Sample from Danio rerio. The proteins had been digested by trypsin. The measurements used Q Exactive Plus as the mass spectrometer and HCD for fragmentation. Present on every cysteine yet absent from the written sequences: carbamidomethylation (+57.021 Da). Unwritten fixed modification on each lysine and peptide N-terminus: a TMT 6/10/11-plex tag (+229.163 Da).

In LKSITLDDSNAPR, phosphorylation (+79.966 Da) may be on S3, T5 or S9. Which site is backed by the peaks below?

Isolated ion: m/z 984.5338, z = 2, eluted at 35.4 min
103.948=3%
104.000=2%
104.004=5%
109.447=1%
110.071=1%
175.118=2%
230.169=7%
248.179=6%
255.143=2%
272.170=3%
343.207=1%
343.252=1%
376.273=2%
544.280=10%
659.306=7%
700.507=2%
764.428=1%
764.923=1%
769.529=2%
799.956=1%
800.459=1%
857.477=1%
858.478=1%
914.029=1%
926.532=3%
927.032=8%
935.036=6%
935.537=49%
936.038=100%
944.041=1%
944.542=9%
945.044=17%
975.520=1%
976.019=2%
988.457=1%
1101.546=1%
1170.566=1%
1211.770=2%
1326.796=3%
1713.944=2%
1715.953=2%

The peptide is LKS[Phospho]ITLDDSNAPR, with the modification on S3. The ions y9 at 988.457 and y10 at 1101.546 fit S3 and not T5. The assignment to S3 agrees with y5 at 544.280, y6 at 659.306 and y10 at 1101.546, while the assignment to S9 does not.

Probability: 0.99
Peak identities: 175.118 = y1, 272.170 = y2, 343.207 = y3, 544.280 = y5, 659.306 = y6, 988.457 = y9, 1101.546 = y10, 343.252 = b1, 700.507 = b2, 255.143 = y2-NH3, 1170.566 = y11-H3PO4, 769.529 = b3-H3PO4, 1211.770 = b7-H3PO4, 1326.796 = b8-H3PO4, 799.956 = b11-H3PO4²⁺, 935.537 = precursor-H3PO4²⁺, 975.520 = precursor-H2O²⁺, 976.019 = precursor-NH3²⁺, 230.169 = cleaved tag, 800.459 = b11-H3PO4²⁺ isotope, 936.038 = precursor-H3PO4²⁺ isotope